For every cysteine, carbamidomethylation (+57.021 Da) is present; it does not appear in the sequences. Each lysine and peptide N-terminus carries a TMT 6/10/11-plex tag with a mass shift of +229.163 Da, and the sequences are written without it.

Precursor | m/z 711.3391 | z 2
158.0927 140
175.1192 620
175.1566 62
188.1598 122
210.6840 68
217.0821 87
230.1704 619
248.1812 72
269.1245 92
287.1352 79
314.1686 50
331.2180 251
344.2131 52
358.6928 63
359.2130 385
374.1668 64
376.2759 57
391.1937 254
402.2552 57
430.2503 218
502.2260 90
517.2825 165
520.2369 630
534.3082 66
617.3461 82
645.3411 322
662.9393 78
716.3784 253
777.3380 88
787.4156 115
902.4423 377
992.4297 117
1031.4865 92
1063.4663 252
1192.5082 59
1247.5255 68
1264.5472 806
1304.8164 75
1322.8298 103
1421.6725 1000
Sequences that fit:
1. EASQAADESER 0.99
Modifications: only the fixed ones
Calculated mass: 1420.6633 Da
Matched intensity: 77%
Neutral mass: 1420.664 Da
Stretches of unproven order: S9-E10
Annotated peaks: 158.0927 y1-NH3; 175.1192 y1; 217.0821 int(ES); 230.1704 whole tag; 287.1352 y2-NH3; 331.2180 a1; 359.2130 b1; 374.1668 y3-NH3; 391.1937 y3; 402.2552 a2; 430.2503 b2; 502.2260 y4-H2O; 517.2825 b3; 520.2369 y4; 617.3461 a4; 645.3411 b4; 716.3784 b5; 777.3380 y7; 787.4156 b6; 902.4423 b7; 992.4297 y9; 1031.4865 b8; 1063.4663 y10; 1421.6725 precursor

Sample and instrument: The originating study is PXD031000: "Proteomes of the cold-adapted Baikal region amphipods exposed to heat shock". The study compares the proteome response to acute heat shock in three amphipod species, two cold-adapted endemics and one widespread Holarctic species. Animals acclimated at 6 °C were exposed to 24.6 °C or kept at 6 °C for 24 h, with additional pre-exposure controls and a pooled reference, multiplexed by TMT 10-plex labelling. Conditions of this sample: organism: Eulimnogammarus verrucosus; material: whole body; mixed conditions: heat shock (24.6 °C, 24 h), control 6 °C before and after exposition, pooled reference. Digestion was done with trypsin. MS used: Q Exactive. Fragments with a clear isotope pattern were recalculated as singly charged ions.